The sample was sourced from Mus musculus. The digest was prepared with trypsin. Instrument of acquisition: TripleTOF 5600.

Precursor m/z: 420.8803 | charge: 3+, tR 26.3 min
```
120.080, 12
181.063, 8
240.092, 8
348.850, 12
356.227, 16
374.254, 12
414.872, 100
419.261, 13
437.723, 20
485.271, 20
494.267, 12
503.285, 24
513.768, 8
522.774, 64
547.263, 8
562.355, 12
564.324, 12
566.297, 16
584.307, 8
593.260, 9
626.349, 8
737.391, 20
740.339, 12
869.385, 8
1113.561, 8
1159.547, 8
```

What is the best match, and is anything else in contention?
- ESGLHSFEQVK (confidence 99%)

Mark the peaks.
120.080: imm(F) | 414.872: precursor-H2O+++ | 437.723: y(7)++ | 485.271: y(4)-H2O+ | 494.267: y(8)++ | 503.285: y(4)+ | 513.768: y(9)-H2O++ | 522.774: y(9)++ | 566.297: y(10)++ | 593.260: b(6)-H2O+ | 737.391: y(6)+ | 740.339: b(7)-H2O+ | 869.385: b(8)-H2O+ | 1113.561: y(10)-H2O+

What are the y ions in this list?
y4, y6, y7, y8, y9 and y10.